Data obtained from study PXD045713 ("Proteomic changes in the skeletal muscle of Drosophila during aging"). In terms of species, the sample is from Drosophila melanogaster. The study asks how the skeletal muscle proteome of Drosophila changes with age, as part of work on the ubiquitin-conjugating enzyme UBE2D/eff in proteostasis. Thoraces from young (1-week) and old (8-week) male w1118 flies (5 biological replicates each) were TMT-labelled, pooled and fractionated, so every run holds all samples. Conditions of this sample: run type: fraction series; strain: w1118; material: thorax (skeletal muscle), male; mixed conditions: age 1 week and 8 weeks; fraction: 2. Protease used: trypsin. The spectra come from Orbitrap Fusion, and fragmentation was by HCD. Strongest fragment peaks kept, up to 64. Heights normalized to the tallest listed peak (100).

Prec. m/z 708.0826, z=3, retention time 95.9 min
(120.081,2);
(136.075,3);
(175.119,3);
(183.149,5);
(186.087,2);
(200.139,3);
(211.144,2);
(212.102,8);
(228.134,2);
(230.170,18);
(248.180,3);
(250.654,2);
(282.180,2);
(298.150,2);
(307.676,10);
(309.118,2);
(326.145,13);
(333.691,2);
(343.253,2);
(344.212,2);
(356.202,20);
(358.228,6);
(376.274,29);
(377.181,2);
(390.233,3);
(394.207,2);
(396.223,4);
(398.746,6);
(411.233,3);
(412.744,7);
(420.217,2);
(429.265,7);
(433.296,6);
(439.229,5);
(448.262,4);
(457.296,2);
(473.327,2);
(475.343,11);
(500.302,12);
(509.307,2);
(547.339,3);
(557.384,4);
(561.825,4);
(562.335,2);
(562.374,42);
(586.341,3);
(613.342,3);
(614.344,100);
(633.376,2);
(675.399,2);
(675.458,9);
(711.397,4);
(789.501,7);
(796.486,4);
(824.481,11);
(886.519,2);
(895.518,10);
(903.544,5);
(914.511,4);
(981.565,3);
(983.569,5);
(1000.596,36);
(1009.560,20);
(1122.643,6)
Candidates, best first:
1. (+229.16)-QAANPLANLPNNISVK(+229.16) (prob. 0.99)
Intensity explained: 77%
Cleavages seen: 15 of 15
Protein match: Negative elongation factor A (Nelf-A, Q86NP2)
Species: Drosophila melanogaster
Neutral mass: 2121.226 Da
Order not fixed by the main ion series: none
Labelled peaks:
(120.081,2) [?];
(136.075,3) [?];
(175.119,3) [?];
(183.149,5) [int. PL-CO];
(186.087,2) [int. AN];
(200.139,3) [int. NL-CO];
(211.144,2) [int. PL];
(212.102,8) [int. NP];
(228.134,2) [int. NL];
(230.170,18) [whole tag];
(248.180,3) [?];
(250.654,2) [?];
(282.180,2) [int. PLA];
(298.150,2) [?];
(307.676,10) [?];
(309.118,2) [?];
(326.145,13) [int. PNN];
(333.691,2) [?];
(343.253,2) [?];
(344.212,2) [?];
(356.202,20) [?];
(358.228,6) [b1];
(376.274,29) [y1];
(377.181,2) [?];
(390.233,3) [?];
(394.207,2) [?];
(396.223,4) [int. ANPL];
(398.746,6) [?];
(411.233,3) [?];
(412.744,7) [?];
(420.217,2) [?];
(429.265,7) [b2];
(433.296,6) [?];
(439.229,5) [int. NLPN];
(448.262,4) [?];
(457.296,2) [?];
(473.327,2) [?];
(475.343,11) [y2];
(500.302,12) [b3];
(509.307,2) [int. PLANL];
(547.339,3) [?];
(557.384,4) [?];
(561.825,4) [?];
(562.335,2) [?];
(562.374,42) [y3];
(586.341,3) [?];
(613.342,3) [?];
(614.344,100) [b4];
(633.376,2) [?];
(675.399,2) [?];
(675.458,9) [y4];
(711.397,4) [b5];
(789.501,7) [y5];
(796.486,4) [a6];
(824.481,11) [b6];
(886.519,2) [y6-NH3];
(895.518,10) [b7];
(903.544,5) [y6];
(914.511,4) [?];
(981.565,3) [a8];
(983.569,5) [y7-NH3];
(1000.596,36) [y7];
(1009.560,20) [b8];
(1122.643,6) [b9]